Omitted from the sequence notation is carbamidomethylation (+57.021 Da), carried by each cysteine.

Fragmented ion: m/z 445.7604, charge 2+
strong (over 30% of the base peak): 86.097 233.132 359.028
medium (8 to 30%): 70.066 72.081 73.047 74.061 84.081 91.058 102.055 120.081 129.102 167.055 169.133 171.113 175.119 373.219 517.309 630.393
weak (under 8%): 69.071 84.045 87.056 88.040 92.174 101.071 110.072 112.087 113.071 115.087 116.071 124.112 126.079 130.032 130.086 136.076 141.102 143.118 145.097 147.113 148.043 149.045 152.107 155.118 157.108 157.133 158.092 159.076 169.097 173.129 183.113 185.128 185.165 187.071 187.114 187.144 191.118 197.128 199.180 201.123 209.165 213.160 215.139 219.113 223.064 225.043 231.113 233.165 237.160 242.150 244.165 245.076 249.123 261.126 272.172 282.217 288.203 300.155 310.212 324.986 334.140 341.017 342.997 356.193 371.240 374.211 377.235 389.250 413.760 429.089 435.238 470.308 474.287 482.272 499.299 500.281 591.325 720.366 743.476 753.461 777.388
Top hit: M[Oxidation]IIQTLR - 99%
Modified residues: oxidation on M1; Formula: C38H71N11O11S; Error: +0.8 ppm; Explained intensity: 41%; Bond coverage: 6 of 6; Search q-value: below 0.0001
What each peak is:
y(1)+ +R: 175.119
y(2)+ +L: 288.203
y(3)+ +T: 389.250
y(4)+ +Q: 517.309
y(5)+ +I: 630.393
y(6)+ +I: 743.476
b(2)+ +M[Oxidation]I: 261.126
b(3)+ +I: 374.211
y(1)-H2O+: 157.108
y(1)-NH3+: 158.092
y(3)-H2O+: 371.240
y(4)-H2O+: 499.299
y(4)-NH3+: 500.281
b(2)-CH4SO+: 197.128
b(3)-CH4SO+: 310.212
a(2)+: 233.132
prec-CH4SO++: 413.760
imm T: 74.061
imm Q-NH3: 84.045
imm L/I: 86.097
imm Q: 101.071
imm R-NH3: 112.087

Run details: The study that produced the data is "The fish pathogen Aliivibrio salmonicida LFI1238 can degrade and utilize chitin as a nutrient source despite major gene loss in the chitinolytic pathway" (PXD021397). Taxonomy: Aliivibrio salmonicida LFI1238. The sample: strain: LFI1238; medium: minimal medium with 1% beta-chitin as sole carbon source; time: mid-exponential phase. Proteins were digested with trypsin. The mass spectrometer used was Q Exactive, with HCD as the fragmentation method.